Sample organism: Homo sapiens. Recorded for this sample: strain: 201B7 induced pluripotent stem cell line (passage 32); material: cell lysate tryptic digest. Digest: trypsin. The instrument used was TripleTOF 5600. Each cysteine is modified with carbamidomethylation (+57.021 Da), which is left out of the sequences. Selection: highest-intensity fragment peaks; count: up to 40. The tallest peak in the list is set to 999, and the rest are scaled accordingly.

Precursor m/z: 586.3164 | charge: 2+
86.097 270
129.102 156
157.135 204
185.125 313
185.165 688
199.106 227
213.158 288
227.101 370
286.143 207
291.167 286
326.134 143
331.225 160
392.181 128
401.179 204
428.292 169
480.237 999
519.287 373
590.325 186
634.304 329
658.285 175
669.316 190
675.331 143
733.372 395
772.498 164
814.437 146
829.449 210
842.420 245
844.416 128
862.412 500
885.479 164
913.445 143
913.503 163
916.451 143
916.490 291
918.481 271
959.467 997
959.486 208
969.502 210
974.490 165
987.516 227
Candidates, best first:
- VLPEVDLDSGK: 0.90
Chemical formula: C51H86N12O19
Theoretical neutral mass: 1170.6132 Da
Source protein: Zinc finger protein 532 (ZNF532, Q9HCE3)
Position in protein: 380-390
Taxon: Homo sapiens
Measured neutral mass: 1170.618 Da
Stretches of unproven order: V1-L2, D6-D8, S9-K11
Fragment annotation:
imm(L/I)	86.097
y1-H2O	129.102
a2	185.165
internal-PE-CO	199.106
b2	213.158
internal-PE	227.101
y3	291.167
y9²⁺	480.237
y6	634.304
y7	733.372
y8	862.412
y9	959.467